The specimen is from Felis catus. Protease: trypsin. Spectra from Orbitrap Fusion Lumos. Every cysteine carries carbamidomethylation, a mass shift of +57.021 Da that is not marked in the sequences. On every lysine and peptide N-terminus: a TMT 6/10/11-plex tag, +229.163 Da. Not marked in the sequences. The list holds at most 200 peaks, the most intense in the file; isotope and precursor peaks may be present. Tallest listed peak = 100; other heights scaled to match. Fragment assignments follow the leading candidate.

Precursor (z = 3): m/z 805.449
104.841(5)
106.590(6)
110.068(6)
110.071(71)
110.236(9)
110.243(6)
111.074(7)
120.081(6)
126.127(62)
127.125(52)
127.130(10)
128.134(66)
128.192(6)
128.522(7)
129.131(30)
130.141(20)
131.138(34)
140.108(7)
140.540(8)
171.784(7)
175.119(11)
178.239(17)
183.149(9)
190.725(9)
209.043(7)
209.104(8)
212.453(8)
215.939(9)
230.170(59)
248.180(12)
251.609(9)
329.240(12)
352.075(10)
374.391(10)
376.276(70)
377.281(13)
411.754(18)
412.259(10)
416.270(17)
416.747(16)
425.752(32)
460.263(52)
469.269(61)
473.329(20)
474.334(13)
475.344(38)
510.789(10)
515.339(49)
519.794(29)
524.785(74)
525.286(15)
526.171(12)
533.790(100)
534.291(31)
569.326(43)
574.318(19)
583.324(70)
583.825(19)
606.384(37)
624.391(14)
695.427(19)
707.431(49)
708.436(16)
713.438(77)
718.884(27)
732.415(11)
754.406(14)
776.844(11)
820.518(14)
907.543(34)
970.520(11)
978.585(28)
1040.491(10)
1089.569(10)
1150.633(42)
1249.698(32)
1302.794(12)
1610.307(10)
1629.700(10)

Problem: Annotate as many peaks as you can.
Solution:
- imm(H), 110.071
- imm(H) isotope, 111.074
- reporter ion, 126.127
- reporter ion, 127.125
- reporter ion, 127.130
- reporter ion, 128.134
- reporter ion, 129.131
- reporter ion, 130.141
- reporter ion, 131.138
- intact tag, 230.170
- b1, 329.240
- y1, 376.276
- y1 isotope, 377.281
- b2, 416.270
- b6-H2O^2, 416.747
- b6^2, 425.752
- b7-H2O^2, 460.263
- b7^2, 469.269
- y2, 475.344
- b3, 515.339
- b8-H2O^2, 524.785
- b8-H2O^2 isotope, 525.286
- b8^2, 533.790
- b8^2 isotope, 534.291
- b9-H2O^2, 574.318
- b9^2, 583.324
- b9^2 isotope, 583.825
- y3, 606.384
- b5-H2O, 695.427
- y4, 707.431
- y4 isotope, 708.436
- b5, 713.438
- b12^2, 718.884
- b13^2, 754.406
- y5, 820.518
- y6, 907.543
- y7, 978.585
- y9, 1150.633
- y10, 1249.698

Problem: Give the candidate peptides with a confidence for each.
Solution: VSVPTHSEVVGDASLTMVK (secure, 99%)

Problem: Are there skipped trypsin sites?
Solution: Zero missed sites.